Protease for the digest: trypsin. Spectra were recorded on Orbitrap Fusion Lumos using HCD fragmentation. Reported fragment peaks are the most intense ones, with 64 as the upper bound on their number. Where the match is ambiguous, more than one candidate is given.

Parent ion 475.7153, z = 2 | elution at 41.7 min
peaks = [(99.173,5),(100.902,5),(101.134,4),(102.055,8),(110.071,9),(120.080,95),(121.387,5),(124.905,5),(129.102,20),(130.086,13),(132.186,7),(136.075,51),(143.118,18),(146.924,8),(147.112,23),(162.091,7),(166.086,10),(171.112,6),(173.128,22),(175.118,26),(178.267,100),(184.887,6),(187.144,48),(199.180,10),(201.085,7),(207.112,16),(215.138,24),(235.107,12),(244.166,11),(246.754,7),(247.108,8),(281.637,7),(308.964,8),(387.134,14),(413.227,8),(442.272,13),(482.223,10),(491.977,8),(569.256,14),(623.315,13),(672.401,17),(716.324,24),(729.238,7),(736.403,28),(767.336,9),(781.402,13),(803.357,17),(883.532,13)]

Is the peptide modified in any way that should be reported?
No, none.

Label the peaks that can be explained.
imm. F (120.080); imm. Y (136.075); y_6+ (716.324); y_1+ (147.112); y_1-H2O+ (129.102); y_7+ (803.357); a_2+ (207.112); y_5+ (569.256); y_1-NH3+ (130.086); b_2+ (235.107); y_4+ (482.223)

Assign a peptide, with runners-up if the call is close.
* FSFSGYDK	99%

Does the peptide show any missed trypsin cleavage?
Missed sites: 0.

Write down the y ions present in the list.
y1, y4, y5, y6 and y7.